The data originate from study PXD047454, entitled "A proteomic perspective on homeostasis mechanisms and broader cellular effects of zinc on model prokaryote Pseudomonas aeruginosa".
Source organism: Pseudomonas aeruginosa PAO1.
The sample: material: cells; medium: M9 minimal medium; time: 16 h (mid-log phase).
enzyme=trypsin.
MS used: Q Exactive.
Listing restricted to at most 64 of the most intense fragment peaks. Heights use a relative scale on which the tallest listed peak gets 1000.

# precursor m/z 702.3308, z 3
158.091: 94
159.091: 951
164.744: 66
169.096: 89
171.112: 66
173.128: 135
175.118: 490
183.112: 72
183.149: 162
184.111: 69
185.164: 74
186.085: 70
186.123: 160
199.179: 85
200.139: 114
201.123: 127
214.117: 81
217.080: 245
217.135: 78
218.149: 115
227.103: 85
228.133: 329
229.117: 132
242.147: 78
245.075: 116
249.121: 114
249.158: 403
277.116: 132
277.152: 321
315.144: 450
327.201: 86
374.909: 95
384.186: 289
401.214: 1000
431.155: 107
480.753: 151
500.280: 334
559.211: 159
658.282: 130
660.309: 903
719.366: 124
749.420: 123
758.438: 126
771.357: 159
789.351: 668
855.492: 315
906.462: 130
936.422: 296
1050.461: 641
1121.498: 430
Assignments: 175.118 -> y1 +R, 401.214 -> y3 +PE, 500.280 -> y4 +V, 660.309 -> y5 +C(+57.02), 789.351 -> y6 +E, 936.422 -> y7 +F, 1050.461 -> y8 +N, 1121.498 -> y9 +A, 245.075 -> b2 +DE, 431.155 -> b3 +W, 559.211 -> b4 +Q, 658.282 -> b5 +V, 771.357 -> b6 +L, 158.091 -> y1-NH3, 384.186 -> y3-NH3, 217.080 -> a2, 171.112 -> int VA, 186.085 -> int AN, 186.123 -> int NV-CO, 200.139 -> int QV-CO, 214.117 -> int NV, 227.103 -> int PE, 228.133 -> int QV, 249.121 -> int FE-CO, 277.116 -> int FE, 315.144 -> int WQ, 327.201 -> int VLN, 159.091 -> imm(W)
Candidate sequences:
1. DEWQVLNVANFEC(+57.02)VPER	very high
PTMs: carbamidomethylation on C13 | Theoretical neutral mass: 2103.9684 Da | Intensity explained: 74% | Protein match: Phosphoenolpyruvate carboxykinase (ATP) (pckA, Q9HTZ7) | Location: 138-154 | Taxon: Pseudomonas aeruginosa | Precursor neutral mass: 2103.971 Da | Stretches of unproven order: D1-E2, N7-V8, P15-E16